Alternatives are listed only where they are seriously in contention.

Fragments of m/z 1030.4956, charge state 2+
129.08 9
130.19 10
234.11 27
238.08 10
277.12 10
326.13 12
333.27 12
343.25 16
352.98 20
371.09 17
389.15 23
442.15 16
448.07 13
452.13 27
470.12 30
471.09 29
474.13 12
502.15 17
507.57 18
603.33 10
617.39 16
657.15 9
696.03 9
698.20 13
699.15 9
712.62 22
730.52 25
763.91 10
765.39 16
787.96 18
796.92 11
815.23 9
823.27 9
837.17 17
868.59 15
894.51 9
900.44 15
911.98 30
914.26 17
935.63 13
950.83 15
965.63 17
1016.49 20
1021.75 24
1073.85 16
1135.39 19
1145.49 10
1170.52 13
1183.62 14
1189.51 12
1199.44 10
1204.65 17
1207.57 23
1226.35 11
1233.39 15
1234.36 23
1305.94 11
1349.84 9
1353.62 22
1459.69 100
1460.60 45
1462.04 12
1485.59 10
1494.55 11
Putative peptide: ETASVLPEHMEESLSSVSK, 99%
Error: -0.6 ppm; Matched intensity: 34%; Bond coverage: 7 of 18; Organism: Xenopus laevis
Peak labels:
129.08 9 y1-H2O
130.19 10 unknown
234.11 27 y2
238.08 10 unknown
277.12 10 unknown
326.13 12 unknown
333.27 12 y3
343.25 16 unknown
352.98 20 unknown
371.09 17 b4-H2O
389.15 23 b4
442.15 16 unknown
448.07 13 unknown
452.13 27 unknown
470.12 30 b5-H2O
471.09 29 unknown
474.13 12 unknown
502.15 17 unknown
507.57 18 unknown
603.33 10 y6-NH3
617.39 16 y11^2
657.15 9 unknown
696.03 9 unknown
698.20 13 unknown
699.15 9 unknown
712.62 22 unknown
730.52 25 y13^2
763.91 10 unknown
765.39 16 unknown
787.96 18 unknown
796.92 11 unknown
815.23 9 unknown
823.27 9 unknown
837.17 17 unknown
868.59 15 unknown
894.51 9 unknown
900.44 15 unknown
911.98 30 unknown
914.26 17 unknown
935.63 13 unknown
950.83 15 unknown
965.63 17 y9
1016.49 20 unknown
1021.75 24 parent-H2O^2
1073.85 16 unknown
1135.39 19 unknown
1145.49 10 unknown
1170.52 13 unknown
1183.62 14 unknown
1189.51 12 unknown
1199.44 10 unknown
1204.65 17 unknown
1207.57 23 unknown
1226.35 11 unknown
1233.39 15 unknown
1234.36 23 unknown
1305.94 11 unknown
1349.84 9 unknown
1353.62 22 b12
1459.69 100 y13
1460.60 45 y13 13C
1462.04 12 unknown
1485.59 10 unknown
1494.55 11 unknown

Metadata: The sample derives from Xenopus laevis. Sample details: material: egg extract; extract: biotinylated H3.3 N-terminal tail peptide pull-down, streptavidin beads. Proteolysis was carried out with trypsin. Fragmentation was carried out by HCD, with Orbitrap Fusion as the instrument. Fragment tolerance: 0.5 m/z.